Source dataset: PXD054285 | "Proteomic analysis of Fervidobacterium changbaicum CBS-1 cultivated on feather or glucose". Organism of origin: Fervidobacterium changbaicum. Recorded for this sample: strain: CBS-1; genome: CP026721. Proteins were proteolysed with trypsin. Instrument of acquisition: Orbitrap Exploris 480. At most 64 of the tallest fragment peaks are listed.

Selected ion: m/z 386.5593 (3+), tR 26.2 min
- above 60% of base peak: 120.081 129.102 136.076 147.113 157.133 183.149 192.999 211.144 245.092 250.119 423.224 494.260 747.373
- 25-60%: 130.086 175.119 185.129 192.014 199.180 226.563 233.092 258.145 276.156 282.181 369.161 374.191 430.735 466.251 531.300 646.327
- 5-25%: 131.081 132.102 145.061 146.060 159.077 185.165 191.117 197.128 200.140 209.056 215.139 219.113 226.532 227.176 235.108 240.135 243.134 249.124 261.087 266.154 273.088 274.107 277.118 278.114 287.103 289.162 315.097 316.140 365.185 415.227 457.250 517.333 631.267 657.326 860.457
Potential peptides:
1. ILALTDNKNR | secure
Chemical formula: C49H88N16O16 | Calculated mass: 1156.6564 Da | Matched intensity: 19% | Cleavages seen: 7 of 9 | Protein match: Probable transcriptional regulatory protein CBS1_04450 (CBS1_04450, A0ABX5QRP6) | Organism: Fervidobacterium changbaicum | Termini: one end was not made by the enzyme | Stretches of unproven order: N7-K8
Assigned peaks: 175.119 is y1 | 199.180 is a2 | 227.176 is b2 | 266.154 is y4^2 | 289.162 is y2 | 365.185 is y6-H2O^2 | 374.191 is y6^2 | 430.735 is y7^2 | 457.250 is y8-H2O^2 | 466.251 is y8^2 | 531.300 is y4 | 646.327 is y5 | 747.373 is y6 | 860.457 is y7